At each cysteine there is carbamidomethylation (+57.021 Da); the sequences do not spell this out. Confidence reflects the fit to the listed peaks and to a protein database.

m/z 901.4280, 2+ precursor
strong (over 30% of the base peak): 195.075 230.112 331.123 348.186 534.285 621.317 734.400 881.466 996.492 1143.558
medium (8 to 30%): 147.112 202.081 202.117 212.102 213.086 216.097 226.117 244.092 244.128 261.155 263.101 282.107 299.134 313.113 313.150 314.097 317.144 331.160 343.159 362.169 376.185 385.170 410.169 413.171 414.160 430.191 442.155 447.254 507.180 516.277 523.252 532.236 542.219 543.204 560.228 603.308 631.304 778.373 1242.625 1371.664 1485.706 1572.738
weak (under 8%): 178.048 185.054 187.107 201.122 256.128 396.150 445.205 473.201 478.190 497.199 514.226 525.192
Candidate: TQSNEVFDFLSSVSNK, probability 99%
Modified residues: none
Molecular formula: C78H120N20O29
Monoisotopic mass: 1800.8530 Da
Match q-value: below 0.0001
Protein match: Aconitate hydratase A (Fjoh_1952, A5FII8)
Position in protein: 124-139
Species: Flavobacterium johnsoniae
Precursor neutral mass: 1800.841 Da
What each peak is:
147.112  y(1) +K
261.155  y(2) +N
348.186  y(3) +S
447.254  y(4) +V
534.285  y(5) +S
621.317  y(6) +S
734.400  y(7) +L
881.466  y(8) +F
996.492  y(9) +D
1143.558  y(10) +F
1242.625  y(11) +V
1371.664  y(12) +E
1485.706  y(13) +N
1572.738  y(14) +S
230.112  b(2) +TQ
317.144  b(3) +S
560.228  b(5) +NE
244.128  y(2)-NH3
331.160  y(3)-NH3
516.277  y(5)-H2O
603.308  y(6)-H2O
212.102  b(2)-H2O
213.086  b(2)-NH3
299.134  b(3)-H2O
413.171  b(4)-H2O
414.160  b(4)-NH3
542.219  b(5)-H2O
543.204  b(5)-NH3
202.117  a(2)
532.236  a(5)
187.107  internal-SV
201.122  internal-LS
202.081  internal-SN
216.097  internal-QS
244.092  internal-NE
263.101  internal-FD
313.113  internal-SNE-H2O
331.123  internal-SNE
343.159  internal-NEV
362.169  internal-VFD
376.185  internal-EVF
410.169  internal-FDF
430.191  internal-SNEV
523.252  internal-FDFL

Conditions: Material from Flavobacterium johnsoniae UW101 was analysed. Recorded for this sample: strain: UW101; material: soluble fraction; extract: SDS-PAGE gel bands, trypsin digest. Enzyme: trypsin. Spectra were acquired on Orbitrap Fusion Lumos.